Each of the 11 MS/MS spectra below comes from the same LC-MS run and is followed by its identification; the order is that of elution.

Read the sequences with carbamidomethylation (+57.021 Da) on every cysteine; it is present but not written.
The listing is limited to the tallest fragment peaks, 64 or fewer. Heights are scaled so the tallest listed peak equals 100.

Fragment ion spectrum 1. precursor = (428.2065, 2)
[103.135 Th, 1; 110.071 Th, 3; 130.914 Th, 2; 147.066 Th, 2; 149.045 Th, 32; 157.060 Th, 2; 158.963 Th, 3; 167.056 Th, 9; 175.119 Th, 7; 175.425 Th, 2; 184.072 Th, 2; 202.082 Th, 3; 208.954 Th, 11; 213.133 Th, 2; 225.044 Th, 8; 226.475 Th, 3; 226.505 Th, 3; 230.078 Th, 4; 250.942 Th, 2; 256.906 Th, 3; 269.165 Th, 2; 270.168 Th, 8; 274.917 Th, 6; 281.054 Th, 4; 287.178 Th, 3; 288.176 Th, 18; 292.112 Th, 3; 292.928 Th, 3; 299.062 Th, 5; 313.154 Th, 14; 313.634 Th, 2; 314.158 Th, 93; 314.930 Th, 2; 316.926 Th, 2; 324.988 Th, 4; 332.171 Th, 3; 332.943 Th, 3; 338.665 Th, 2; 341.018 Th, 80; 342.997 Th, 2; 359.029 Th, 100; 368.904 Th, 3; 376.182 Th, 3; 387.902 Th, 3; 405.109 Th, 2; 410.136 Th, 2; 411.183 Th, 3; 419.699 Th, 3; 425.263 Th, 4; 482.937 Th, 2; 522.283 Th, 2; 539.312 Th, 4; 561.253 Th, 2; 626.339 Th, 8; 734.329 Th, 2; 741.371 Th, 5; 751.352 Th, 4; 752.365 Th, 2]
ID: NDSNLHR (good)
Precursor mass error: -1.2 ppm | Matched intensity: 8%
Explained peaks:
immonium H	110.07
y1	175.12
a2	202.08
b2	230.08
p-NH3 2+	419.70
y3	425.26
y4-NH3	522.28
y4	539.31
y5	626.34
y6	741.37

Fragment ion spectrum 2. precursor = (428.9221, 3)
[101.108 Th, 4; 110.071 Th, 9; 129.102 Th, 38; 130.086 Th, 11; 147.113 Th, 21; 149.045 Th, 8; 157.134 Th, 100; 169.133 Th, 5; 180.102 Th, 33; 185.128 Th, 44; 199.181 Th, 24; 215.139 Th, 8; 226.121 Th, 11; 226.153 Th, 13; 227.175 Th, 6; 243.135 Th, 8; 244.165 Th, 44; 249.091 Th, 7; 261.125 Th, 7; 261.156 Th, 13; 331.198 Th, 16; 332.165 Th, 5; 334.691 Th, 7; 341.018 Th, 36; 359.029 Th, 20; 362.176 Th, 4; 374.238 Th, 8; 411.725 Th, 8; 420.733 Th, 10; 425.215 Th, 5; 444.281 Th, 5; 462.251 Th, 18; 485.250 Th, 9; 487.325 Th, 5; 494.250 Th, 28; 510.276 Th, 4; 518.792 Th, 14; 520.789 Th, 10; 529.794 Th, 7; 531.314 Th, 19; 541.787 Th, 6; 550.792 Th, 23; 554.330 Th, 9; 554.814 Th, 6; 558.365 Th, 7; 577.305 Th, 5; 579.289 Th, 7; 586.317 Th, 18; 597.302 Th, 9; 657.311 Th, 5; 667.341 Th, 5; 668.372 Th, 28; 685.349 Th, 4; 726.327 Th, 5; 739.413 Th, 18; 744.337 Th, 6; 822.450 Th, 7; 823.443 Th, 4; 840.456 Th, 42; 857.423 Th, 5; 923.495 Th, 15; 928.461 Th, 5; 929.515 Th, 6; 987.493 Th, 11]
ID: LLEENKAILNK (firm)
Precursor mass error: -0.3 ppm | Matched intensity: 22%
Explained peaks:
immonium K	101.11
y1-H2O	129.10
y1-NH3	130.09
y1	147.11
a2	199.18
b2	227.18
y4 2+	244.17
y2	261.16
y3	374.24
y4	487.33
y9-H2O 2+	520.79
y9 2+	529.79
y5	558.37
Probable co-eluting peptide: LALM[Oxidation]TAHSLSPK (3+, m/z 428.91): b2 185.13, y3 331.20, y4 444.28, y5 531.31, y6 668.37, y7 739.41, y8 840.46, y9 987.49

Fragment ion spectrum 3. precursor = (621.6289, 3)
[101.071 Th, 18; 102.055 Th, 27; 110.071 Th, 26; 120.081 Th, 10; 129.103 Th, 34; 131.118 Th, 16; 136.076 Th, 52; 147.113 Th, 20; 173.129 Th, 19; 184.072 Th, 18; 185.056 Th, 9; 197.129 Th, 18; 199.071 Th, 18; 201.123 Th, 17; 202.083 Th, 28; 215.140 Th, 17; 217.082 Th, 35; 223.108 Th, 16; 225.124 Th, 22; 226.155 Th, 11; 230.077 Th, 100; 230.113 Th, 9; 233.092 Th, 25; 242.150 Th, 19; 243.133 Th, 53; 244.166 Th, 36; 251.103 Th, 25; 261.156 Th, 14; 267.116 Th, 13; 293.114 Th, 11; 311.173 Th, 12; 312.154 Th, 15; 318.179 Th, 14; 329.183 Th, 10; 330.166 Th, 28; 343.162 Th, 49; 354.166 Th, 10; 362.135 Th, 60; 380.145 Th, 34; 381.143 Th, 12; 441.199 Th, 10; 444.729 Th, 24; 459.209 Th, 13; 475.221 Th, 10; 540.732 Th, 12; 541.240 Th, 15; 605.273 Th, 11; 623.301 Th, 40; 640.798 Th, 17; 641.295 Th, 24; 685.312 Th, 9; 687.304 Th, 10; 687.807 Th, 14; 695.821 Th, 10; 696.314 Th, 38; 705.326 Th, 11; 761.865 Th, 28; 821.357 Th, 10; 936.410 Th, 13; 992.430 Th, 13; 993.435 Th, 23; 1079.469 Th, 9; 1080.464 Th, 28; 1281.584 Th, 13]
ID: NDILQSLSGGGHDNHGNK (good)
Precursor mass error: -1.0 ppm | Matched intensity: 29%
Explained peaks:
immonium Q	101.07
immonium H	110.07
y1-H2O	129.10
y1	147.11
a2	202.08
b2	230.08
y2	261.16
internal LQS-H2O	311.17
y3	318.18
internal LQS	329.18
b3	343.16
b14-H2O 2+	695.82
b14-NH3 2+	696.31
y10	992.43
y11	1079.47

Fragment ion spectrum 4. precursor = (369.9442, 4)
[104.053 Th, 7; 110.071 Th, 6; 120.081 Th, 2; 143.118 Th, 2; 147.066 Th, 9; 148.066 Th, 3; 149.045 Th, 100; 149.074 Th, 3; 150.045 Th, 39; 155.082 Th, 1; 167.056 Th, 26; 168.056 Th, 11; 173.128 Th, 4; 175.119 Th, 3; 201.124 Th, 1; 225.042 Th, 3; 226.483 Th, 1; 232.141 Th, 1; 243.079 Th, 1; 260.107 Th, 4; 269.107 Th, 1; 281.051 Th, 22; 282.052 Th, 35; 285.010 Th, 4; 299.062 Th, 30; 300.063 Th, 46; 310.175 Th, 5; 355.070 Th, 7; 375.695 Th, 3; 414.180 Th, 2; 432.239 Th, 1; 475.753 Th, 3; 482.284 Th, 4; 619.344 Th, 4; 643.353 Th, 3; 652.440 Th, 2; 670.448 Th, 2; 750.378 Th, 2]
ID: MQPGISLMHLHGR (good)
Precursor mass error: -0.9 ppm | Matched intensity: 11%
Explained peaks:
immonium M	104.05
immonium H	110.07
y1	175.12
y2	232.14
b2-NH3	243.08
b2	260.11
y5 2+	310.18
y6 2+	375.70
b4	414.18
y7 2+	432.24
y8 2+	475.75
y4	482.28
y5	619.34
y6	750.38

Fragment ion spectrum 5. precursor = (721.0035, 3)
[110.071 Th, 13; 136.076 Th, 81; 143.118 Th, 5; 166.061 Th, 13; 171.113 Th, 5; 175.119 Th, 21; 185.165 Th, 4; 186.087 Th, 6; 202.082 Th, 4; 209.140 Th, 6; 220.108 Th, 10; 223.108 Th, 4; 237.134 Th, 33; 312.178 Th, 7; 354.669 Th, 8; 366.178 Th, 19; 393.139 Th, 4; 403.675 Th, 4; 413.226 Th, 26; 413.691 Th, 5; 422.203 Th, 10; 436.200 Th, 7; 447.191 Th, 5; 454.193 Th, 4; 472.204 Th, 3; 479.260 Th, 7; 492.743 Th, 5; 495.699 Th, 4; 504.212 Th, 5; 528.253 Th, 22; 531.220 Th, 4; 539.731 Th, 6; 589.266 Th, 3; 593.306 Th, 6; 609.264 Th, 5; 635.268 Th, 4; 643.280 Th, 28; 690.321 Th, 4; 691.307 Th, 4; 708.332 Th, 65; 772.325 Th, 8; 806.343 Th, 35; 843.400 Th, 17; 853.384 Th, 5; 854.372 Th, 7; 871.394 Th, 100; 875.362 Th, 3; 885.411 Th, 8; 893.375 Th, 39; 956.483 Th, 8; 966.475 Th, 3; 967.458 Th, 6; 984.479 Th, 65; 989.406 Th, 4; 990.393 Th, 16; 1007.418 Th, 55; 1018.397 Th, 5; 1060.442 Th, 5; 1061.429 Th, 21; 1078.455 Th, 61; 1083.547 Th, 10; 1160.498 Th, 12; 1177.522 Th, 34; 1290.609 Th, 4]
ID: VHELNDYIVANSYDDTHR (firm)
Precursor mass error: +0.7 ppm | Matched intensity: 92%
Explained peaks:
immonium H	110.07
immonium Y	136.08
internal VA-CO	143.12
internal VA	171.11
y1	175.12
internal AN	186.09
internal NS	202.08
a2	209.14
b2	237.13
y2	312.18
b6 2+	354.67
b3	366.18
internal NDY	393.14
y6 2+	403.68
y3	413.23
b7 2+	436.20
y7 2+	447.19
internal ELND	472.20
b4	479.26
b8 2+	492.74
y8-NH3 2+	495.70
y8 2+	504.21
y4	528.25
y9-NH3 2+	531.22
y9 2+	539.73
y10 2+	589.27
b5	593.31
y5	643.28
b6-H2O	690.32
b6-NH3	691.31
b6	708.33
y6	806.34
a7	843.40
b7-H2O	853.38
b7-NH3	854.37
b7	871.39
y7-H2O	875.36
y7	893.38
a8	956.48
b8-H2O	966.48
b8-NH3	967.46
b8	984.48
y8-H2O	989.41
y8-NH3	990.39
y8	1007.42
y9-H2O	1060.44
y9-NH3	1061.43
y9	1078.46
b9	1083.55
y10-NH3	1160.50
y10	1177.52
y11	1290.61

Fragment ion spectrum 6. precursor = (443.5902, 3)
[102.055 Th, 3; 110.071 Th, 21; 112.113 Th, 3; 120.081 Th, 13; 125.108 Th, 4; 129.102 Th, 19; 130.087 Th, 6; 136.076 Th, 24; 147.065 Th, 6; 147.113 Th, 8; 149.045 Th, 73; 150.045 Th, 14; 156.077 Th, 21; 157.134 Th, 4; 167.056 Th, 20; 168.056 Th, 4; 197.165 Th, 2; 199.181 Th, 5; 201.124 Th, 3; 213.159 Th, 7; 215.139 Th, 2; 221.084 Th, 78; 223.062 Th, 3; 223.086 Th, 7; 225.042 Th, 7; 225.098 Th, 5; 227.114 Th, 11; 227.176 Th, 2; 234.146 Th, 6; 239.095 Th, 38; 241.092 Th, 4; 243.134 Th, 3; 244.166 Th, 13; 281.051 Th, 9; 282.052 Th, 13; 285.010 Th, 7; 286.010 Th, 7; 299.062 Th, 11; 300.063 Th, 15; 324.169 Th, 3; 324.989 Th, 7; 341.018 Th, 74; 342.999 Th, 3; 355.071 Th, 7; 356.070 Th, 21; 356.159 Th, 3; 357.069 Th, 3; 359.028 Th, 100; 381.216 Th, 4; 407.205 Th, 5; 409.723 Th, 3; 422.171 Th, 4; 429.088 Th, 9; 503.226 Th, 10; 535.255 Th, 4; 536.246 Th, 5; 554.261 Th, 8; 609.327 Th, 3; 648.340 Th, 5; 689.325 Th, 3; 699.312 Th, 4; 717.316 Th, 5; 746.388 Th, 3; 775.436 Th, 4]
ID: KLLEVHDIFSK (good)
Precursor mass error: -0.9 ppm | Matched intensity: 11%
Explained peaks:
immonium E	102.06
immonium H	110.07
immonium F	120.08
y1-H2O	129.10
y1-NH3	130.09
y1	147.11
y2	234.15
y3	381.22
b7-NH3 2+	409.72
y5	609.33
y6	746.39

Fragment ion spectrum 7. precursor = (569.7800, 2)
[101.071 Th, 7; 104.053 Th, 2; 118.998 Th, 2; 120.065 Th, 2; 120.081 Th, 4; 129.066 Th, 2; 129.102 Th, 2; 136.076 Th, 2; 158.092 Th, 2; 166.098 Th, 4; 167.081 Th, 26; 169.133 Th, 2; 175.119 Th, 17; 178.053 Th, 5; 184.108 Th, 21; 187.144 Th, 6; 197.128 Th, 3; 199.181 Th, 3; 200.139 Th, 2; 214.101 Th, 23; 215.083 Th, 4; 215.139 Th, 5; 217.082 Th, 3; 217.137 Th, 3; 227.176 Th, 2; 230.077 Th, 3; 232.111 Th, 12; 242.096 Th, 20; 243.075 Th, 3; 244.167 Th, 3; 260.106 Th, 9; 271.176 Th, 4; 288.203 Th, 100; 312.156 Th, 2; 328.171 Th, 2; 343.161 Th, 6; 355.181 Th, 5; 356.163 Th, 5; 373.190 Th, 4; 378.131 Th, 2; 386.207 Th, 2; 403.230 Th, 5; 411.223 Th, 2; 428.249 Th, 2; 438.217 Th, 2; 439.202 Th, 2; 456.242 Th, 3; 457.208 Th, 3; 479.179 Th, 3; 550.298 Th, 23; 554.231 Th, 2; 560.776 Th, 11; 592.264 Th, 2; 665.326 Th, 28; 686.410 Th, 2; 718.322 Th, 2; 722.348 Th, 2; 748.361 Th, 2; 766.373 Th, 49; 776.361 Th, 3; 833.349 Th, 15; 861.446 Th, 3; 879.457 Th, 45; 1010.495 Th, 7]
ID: QMLTDFDIR (firm)
Precursor mass error: -3.0 ppm | Matched intensity: 74%
Explained peaks:
a1	101.07
immonium M	104.05
immonium F	120.08
y1-NH3	158.09
y1	175.12
internal LT-CO	187.14
internal LT-H2O	197.13
internal LT	215.14
internal TD	217.08
a2	232.11
b2-H2O	242.10
b2	260.11
y2-NH3	271.18
y2	288.20
b3-H2O	355.18
b3-NH3	356.16
b3	373.19
internal DFD	378.13
y3-NH3	386.21
y3	403.23
b4-NH3	457.21
internal TDFD	479.18
y4	550.30
p-H2O 2+	560.78
y5	665.33
b6-H2O	718.32
y6-H2O	748.36
y6	766.37
b7-H2O	833.35
y7-H2O	861.45
y7	879.46
y8	1010.50

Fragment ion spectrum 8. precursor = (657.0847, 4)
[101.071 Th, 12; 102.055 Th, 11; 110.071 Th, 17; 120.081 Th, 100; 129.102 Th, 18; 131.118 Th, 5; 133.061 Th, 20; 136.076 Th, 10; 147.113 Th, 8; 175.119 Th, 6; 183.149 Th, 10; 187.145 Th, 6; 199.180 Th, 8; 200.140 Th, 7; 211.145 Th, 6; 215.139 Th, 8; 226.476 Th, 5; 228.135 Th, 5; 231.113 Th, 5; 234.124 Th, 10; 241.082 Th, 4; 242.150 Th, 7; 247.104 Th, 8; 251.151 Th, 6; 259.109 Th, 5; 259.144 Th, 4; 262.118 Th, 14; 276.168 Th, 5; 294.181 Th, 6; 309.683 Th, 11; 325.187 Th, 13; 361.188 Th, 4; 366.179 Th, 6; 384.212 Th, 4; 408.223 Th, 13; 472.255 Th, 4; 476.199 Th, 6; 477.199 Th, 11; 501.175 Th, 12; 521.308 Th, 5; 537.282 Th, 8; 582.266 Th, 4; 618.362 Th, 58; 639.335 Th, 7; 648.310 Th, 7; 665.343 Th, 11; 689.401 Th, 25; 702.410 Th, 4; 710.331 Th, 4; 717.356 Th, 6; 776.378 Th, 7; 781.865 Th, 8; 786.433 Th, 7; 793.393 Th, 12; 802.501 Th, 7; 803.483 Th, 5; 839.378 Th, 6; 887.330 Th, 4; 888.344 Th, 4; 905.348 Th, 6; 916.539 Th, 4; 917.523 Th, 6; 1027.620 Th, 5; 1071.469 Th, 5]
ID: DKILYHLDCFQEFNLAPINFK (good)
Precursor mass error: -0.0 ppm | Matched intensity: 61%
Explained peaks:
immonium Q	101.07
immonium E	102.06
immonium H	110.07
immonium F	120.08
y1-H2O	129.10
immonium Y	136.08
y1	147.11
internal PI-CO	183.15
internal NL-CO	200.14
internal PI	211.15
internal NL	228.14
internal FN-CO	234.12
internal HL	251.15
internal FN	262.12
y2	294.18
y5 2+	309.68
internal PIN	325.19
internal HLD	366.18
y3	408.22
internal PINF	472.26
y4	521.31
y5	618.36
y6	689.40
b11 2+	717.36
b12 2+	781.87
y8	916.54

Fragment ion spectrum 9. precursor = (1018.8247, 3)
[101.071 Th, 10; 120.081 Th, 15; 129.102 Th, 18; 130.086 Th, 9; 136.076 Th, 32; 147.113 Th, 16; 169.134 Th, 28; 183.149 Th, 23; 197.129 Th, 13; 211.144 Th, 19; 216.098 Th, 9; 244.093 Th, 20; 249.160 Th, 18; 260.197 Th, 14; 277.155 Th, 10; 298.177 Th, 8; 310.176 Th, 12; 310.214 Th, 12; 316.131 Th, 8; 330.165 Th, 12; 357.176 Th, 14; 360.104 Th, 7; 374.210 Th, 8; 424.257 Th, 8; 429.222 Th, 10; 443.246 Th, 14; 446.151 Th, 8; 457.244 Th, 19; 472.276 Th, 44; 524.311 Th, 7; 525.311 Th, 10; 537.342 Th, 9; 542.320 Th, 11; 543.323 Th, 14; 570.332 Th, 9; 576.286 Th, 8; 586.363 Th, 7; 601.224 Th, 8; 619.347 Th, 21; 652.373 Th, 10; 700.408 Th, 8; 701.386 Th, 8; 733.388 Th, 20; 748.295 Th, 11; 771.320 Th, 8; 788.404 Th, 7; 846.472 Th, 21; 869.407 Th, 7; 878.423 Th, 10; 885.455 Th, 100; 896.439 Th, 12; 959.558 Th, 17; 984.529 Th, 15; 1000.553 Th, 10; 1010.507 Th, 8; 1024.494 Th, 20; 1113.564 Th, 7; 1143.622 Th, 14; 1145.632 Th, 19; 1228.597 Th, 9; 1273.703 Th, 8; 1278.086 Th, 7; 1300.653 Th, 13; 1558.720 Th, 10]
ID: LYPIVNLDEDQPVTNDDEVPSMLFYK (firm)
Precursor mass error: -1.9 ppm | Matched intensity: 47%
Explained peaks:
immonium Q	101.07
immonium F	120.08
y1-H2O	129.10
y1-NH3	130.09
immonium Y	136.08
y1	147.11
a2	249.16
b2	277.16
internal PVT	298.18
y2	310.18
internal PIV	310.21
internal PSM	316.13
internal DED	360.10
b3	374.21
internal PIVN	424.26
internal TNDD	446.15
y3	457.24
internal PIVNL	537.34
y4	570.33
internal PSMLF	576.29
b5	586.36
internal PIVNLD	652.37
b6	700.41
y6	788.40
y15-NH3 2+	869.41
y7	885.46
y8	984.53
y9	1113.56
y10	1228.60
b11	1300.65
y13	1558.72

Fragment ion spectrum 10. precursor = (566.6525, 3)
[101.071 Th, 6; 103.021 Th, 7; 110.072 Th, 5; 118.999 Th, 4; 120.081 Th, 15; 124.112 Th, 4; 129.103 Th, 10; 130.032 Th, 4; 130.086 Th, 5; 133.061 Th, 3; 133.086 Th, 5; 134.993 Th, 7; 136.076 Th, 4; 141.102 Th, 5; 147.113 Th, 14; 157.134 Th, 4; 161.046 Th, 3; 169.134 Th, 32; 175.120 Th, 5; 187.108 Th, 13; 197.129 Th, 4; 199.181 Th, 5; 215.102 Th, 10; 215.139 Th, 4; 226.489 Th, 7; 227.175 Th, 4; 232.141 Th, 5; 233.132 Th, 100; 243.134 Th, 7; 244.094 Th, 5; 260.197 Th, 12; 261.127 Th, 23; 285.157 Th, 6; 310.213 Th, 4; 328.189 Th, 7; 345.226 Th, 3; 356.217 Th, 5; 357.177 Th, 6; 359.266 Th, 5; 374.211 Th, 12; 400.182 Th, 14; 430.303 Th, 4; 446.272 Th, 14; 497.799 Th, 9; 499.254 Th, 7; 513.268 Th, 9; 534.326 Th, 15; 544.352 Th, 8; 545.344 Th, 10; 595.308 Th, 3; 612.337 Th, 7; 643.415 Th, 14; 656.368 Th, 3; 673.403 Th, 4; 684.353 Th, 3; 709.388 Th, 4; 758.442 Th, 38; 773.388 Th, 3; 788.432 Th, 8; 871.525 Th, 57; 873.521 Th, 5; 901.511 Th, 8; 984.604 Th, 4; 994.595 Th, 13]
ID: DVLINELLDQVTLGR (good)
Precursor mass error: -0.2 ppm | Matched intensity: 15%
Explained peaks:
immonium Q	101.07
y1	175.12
a2	187.11
b2	215.10
y2	232.14
b3	328.19
y3	345.23
y4	446.27
y5	545.34
y6-NH3	656.37
y6	673.40
b6	684.35
y7	788.43
y8	901.51
Probable co-eluting peptide: M[Oxidation]ILDVNAVLK (2+, m/z 566.32): y1 147.11, y2 260.20, b2 261.13, y3 359.27, b3 374.21, y4 430.30, y5 544.35, y6 643.42, y7 758.44, b7 773.39, y8 871.53

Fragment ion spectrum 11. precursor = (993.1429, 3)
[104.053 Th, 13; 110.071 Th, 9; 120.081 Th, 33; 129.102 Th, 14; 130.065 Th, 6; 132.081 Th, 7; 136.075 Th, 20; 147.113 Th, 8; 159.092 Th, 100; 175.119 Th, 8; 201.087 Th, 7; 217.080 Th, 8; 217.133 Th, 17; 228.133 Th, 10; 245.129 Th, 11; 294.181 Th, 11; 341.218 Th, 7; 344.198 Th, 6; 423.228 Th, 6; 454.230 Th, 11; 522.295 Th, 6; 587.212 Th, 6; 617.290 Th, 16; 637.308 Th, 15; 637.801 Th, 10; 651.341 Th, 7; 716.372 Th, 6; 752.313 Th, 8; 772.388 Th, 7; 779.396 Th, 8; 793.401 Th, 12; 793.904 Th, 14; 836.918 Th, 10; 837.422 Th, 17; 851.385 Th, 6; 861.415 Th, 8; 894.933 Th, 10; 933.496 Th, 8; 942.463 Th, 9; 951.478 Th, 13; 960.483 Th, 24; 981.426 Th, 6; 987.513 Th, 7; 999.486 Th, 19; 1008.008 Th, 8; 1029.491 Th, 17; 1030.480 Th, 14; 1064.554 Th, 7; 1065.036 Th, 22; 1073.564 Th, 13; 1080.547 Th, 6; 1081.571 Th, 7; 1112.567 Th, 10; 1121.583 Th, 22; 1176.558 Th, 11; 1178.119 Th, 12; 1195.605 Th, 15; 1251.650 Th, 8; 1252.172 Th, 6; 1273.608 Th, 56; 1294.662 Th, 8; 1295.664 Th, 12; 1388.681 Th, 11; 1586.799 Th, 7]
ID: YPDLQPFVLAENMWPFSYQEVEFK (firm)
Precursor mass error: +0.8 ppm | Matched intensity: 53%
Explained peaks:
immonium M	104.05
immonium F	120.08
y1-H2O	129.10
immonium Y	136.08
y1	147.11
immonium W	159.09
internal AE	201.09
internal PF-CO	217.13
internal PF	245.13
y2	294.18
internal PFV	344.20
y3	423.23
internal PDLQ	454.23
y4	522.30
b5	617.29
y10 2+	637.31
y5	651.34
y6	779.40
b7	861.42
y7	942.46
b8	960.48
y8	1029.49
b9	1073.56
y9	1176.56
y10	1273.61

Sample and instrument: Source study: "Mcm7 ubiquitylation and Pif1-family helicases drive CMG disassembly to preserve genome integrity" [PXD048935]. Organism of origin: Saccharomyces cerevisiae. Sample details: strain: W303 background; material: cell extract immunoprecipitate; time: mid S-phase; extract: IgG immunoprecipitation, gel lane cut into 40 slices. Peptides were generated by digestion with trypsin. Spectra from Orbitrap Exploris 480.